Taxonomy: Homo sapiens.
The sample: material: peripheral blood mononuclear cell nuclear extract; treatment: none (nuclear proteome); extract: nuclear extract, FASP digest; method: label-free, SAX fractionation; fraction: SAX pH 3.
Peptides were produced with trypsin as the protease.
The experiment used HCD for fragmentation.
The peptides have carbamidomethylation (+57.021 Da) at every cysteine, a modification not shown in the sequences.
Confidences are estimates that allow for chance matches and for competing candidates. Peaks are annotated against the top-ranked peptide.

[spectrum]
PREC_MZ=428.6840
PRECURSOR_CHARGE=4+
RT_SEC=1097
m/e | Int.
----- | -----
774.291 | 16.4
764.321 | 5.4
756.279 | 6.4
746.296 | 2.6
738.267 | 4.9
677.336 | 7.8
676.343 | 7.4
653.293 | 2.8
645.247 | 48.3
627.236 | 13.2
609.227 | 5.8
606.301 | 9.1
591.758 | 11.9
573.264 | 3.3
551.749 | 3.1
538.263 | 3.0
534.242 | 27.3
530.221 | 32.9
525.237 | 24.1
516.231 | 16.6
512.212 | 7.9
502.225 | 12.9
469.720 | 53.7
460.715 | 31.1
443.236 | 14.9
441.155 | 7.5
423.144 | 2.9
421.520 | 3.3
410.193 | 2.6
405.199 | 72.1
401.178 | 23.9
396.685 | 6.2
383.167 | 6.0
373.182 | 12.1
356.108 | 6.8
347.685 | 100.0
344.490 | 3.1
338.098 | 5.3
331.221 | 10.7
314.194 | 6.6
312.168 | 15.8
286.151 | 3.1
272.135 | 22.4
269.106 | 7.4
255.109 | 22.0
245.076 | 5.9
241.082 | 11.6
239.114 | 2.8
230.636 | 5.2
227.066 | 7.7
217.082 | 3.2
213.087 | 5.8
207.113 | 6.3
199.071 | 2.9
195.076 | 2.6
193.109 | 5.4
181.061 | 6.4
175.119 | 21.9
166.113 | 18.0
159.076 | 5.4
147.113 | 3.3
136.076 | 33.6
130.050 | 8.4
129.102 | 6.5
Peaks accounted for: imm Y at 136.076, y2++ at 166.113, y1 at 175.119, ED-CO internal at 217.082, ED-H2O internal at 227.066, y3++ at 230.636, ED internal at 245.076, b2-NH3 at 255.109, b2 at 272.135, RE internal at 286.151, y4++ at 312.168, y2-NH3 at 314.194, y2 at 331.221, y5++ at 347.685, a3 at 373.182, b3-H2O at 383.167, y6-NH3++ at 396.685, b3 at 401.178, y6++ at 405.199, y3-NH3 at 443.236, y7-H2O++ at 460.715, y7++ at 469.720, a4 at 502.225, b4-H2O at 512.212, y8-H2O++ at 525.237, b4 at 530.221, y8++ at 534.242, y9++ at 591.758, y4-NH3 at 606.301, b5-H2O at 627.236, b5 at 645.247, y5-NH3 at 677.336, a6 at 746.296, b6-H2O at 756.279, b6 at 774.291
Rank 1: DREEDEEDAYERR (confident, 99%)
Elemental formula: C67H102N22O31
Theoretical neutral mass: 1710.7081 Da
Share of listed intensity explained: 82%
Cleavages seen: 11 of 12
From protein: RNA-binding protein 25 (RBM25, P49756)
Protein positions: 432-444